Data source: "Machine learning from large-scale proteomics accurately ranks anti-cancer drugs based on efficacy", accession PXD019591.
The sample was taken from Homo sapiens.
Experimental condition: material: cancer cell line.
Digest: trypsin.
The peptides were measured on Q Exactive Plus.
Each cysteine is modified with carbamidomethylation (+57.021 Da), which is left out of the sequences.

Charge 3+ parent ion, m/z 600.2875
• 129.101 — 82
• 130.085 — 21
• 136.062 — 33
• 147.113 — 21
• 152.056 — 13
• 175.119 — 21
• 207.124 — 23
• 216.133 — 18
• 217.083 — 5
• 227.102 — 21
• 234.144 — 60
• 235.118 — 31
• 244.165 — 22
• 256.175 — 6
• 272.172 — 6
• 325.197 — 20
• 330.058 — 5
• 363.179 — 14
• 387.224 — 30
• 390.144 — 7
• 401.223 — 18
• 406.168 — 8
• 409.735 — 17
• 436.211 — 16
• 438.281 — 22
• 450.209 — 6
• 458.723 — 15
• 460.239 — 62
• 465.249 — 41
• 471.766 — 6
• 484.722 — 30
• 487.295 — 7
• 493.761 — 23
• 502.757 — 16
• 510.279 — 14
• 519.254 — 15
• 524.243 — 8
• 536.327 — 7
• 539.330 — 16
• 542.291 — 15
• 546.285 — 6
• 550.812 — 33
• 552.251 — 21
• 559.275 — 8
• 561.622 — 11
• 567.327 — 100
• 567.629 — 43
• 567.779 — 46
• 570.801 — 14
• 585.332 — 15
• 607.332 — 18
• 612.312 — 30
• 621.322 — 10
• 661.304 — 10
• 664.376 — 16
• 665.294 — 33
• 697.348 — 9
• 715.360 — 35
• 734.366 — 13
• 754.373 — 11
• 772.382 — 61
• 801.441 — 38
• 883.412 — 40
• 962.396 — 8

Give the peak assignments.
y(1) at 147.113, y(2) at 234.144, y(4) at 460.239, y(7) at 715.360, y(8) at 772.382, y(10)++ at 519.254, y(11)++ at 567.779, b(2) at 256.175, b(5) at 665.294, b(7)++ at 450.209, y(1)-H2O at 129.101, y(1)-NH3 at 130.085, y(2)-H2O at 216.133, y(7)-H2O at 697.348, y(8)-H2O at 754.373, y(9)-NH3 at 883.412, b(3)-H3PO4 at 325.197, b(4)-H3PO4 at 438.281, b(5)-H3PO4 at 567.327, b(6)-H3PO4 at 664.376, b(7)-H3PO4 at 801.441, b(7)-H3PO4++ at 401.223, b(8)-H3PO4++ at 465.249, b(9)-H3PO4++ at 493.761, b(10)-H3PO4++ at 542.291, b(11)-H3PO4++ at 570.801, b(12)-H3PO4++ at 621.322, b(12)-H2O++ at 661.304, b(14)-H3PO4++ at 734.366, prec-H3PO4+++ at 567.629, int. PH-CO at 207.124, int. ES at 217.083, int. EP at 227.102, int. PH at 235.118, int. PHQ at 363.179

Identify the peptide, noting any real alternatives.
1) RVS[+79.9663]LEPHQGPGTPESK | firm, 99%

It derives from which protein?
Nuclear mitotic apparatus protein 1 (NUMA1, Q14980), residues 1989 to 2004.

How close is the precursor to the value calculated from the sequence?
The theoretical value, m/z 600.2876, yields a relative error of -0.2 ppm.